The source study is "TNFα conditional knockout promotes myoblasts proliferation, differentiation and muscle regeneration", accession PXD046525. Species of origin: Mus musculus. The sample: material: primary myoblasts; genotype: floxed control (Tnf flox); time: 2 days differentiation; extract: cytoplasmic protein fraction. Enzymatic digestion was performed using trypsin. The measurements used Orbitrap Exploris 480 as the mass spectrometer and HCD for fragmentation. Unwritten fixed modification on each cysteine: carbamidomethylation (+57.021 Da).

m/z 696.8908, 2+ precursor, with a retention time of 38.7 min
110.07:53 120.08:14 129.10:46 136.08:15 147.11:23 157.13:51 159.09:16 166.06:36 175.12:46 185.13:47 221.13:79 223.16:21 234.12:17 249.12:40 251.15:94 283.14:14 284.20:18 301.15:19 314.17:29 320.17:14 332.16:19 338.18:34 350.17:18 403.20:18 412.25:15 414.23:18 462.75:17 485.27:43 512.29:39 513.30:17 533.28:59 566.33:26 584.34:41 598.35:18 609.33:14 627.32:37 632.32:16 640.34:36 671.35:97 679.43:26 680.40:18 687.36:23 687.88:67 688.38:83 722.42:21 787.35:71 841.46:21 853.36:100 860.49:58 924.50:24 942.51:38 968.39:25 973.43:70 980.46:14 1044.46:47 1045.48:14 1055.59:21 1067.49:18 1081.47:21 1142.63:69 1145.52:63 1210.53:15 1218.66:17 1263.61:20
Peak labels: y1 +K = 147.11 | y6 = 671.35 | y8 +GL = 841.46 | y9 +T = 942.51 | y10 +I = 1055.59 | y11 +S = 1142.63 | y12 2+ +H = 640.34 | b2 +IH = 251.15 | b3 +S = 338.18 | b6 +ITG = 609.33 | b7 +L = 722.42 | y1-H2O = 129.10 | y9-H2O = 924.50 | y9-H2O 2+ = 462.75 | b3-H2O = 320.17 | b10-H2O 2+ = 485.27 | a2 = 223.16 | p-H2O 2+ = 687.88 | p-NH3 2+ = 688.38 | H immonium = 110.07
Peptide: IHSITGLPPAMQK
Estimated probability: 99%
Modified residues: none
Molecular formula: C62H105N17O17S
Theoretical neutral mass: 1391.7595 Da
Error: +5.4 ppm
Intensity explained: 37%